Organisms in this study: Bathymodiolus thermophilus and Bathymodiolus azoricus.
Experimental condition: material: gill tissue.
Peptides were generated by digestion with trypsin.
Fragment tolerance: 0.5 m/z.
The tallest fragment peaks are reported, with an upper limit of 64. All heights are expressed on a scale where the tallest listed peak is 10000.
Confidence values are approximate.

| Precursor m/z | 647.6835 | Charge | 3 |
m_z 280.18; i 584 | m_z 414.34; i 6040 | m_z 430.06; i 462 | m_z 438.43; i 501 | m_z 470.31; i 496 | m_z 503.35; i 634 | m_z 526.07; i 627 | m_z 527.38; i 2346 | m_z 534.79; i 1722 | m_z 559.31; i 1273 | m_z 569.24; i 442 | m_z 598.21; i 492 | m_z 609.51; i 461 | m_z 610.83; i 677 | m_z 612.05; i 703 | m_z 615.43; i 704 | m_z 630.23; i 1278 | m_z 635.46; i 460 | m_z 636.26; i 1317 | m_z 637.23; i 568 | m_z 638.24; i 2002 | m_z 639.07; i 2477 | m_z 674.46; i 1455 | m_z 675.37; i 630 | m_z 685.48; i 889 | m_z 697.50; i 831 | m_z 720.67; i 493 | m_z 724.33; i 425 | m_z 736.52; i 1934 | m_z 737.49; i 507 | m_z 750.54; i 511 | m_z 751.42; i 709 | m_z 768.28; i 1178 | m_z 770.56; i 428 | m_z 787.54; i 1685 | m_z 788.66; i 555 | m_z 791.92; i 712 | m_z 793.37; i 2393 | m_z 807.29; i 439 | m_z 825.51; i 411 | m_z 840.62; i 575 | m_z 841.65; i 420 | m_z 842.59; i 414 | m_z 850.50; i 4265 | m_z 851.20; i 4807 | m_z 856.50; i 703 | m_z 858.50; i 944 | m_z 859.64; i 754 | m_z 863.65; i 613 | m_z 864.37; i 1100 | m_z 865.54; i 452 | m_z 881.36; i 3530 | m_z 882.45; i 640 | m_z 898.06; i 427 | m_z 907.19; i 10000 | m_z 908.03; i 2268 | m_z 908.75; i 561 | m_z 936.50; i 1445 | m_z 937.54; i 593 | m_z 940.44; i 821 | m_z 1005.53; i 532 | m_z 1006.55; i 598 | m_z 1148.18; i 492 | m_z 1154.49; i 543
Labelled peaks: 559.31 is y5+, 674.46 is y6+ +D, 787.54 is y7+ +L, 858.50 is y8+ +A, 1005.53 is y9+ +F, 503.35 is y9++, 736.52 is y13++, 793.37 is y14++ +I, 850.50 is y15++ +D, 907.19 is y16++ +L, 470.31 is b4+, 936.50 is b8+, 615.43 is b5-H2O+, 675.37 is y6+ isotope, 788.66 is y7+ isotope, 937.54 is b8+ isotope
Match: KLDIYSSEFALDNIGKK
How sure: secure, 99%
Elemental formula: C88H141N21O28 | Monoisotopic mass: 1940.0255 Da | Mass error: +1.6 ppm | Bond coverage: 9 of 16